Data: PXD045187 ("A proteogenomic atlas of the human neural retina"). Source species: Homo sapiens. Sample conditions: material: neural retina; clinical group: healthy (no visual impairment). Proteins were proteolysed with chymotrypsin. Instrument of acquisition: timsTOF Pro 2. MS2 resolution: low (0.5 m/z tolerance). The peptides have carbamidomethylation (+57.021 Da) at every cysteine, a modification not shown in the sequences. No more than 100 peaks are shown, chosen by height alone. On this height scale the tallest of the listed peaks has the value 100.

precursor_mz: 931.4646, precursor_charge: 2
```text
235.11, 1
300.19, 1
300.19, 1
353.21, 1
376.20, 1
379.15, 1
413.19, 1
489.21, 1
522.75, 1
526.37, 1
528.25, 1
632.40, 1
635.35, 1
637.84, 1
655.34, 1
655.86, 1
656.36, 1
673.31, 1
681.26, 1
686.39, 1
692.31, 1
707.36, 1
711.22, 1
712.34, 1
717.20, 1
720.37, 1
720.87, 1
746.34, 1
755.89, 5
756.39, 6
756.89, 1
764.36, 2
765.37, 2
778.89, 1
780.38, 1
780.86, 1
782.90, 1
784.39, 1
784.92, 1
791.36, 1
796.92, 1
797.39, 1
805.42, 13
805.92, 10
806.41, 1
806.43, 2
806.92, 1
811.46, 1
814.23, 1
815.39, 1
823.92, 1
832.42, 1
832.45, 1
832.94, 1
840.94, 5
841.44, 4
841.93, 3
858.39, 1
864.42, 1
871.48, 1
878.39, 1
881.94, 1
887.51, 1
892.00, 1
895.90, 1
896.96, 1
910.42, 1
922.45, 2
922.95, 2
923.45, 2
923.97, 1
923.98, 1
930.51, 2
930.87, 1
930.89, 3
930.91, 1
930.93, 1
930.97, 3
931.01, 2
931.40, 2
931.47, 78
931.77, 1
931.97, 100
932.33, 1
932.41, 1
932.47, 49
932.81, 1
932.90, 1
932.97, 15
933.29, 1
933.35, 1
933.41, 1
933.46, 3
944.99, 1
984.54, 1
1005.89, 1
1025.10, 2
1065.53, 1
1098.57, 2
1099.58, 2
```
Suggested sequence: NGKELNKSINPDEAVAY
Conf.: very high, 99%
Other possibilities: none found
Chemical formula: C80H128N22O29
Share of listed intensity explained: 9%
Cleavages seen: 9 of 16
Precursor neutral mass: 1860.915 Da
Order not shown by the fragments: N1-K3, E4-N6, P11-A14
Fragment assignments: 805.42 is b(15)^2, 840.94 is b(16)^2, 755.89 is b(14)^2, 922.45 is precursor-H2O^2, 1098.57 is b(10), 764.36 is y(7), 1099.58 is b(10) M+1, 871.48 is b(8), 984.54 is b(9), 300.19 is b(3), 656.36 is b(6), 878.39 is y(8), 235.11 is y(2)-H2O, 784.39 is b(7), 746.34 is y(7)-H2O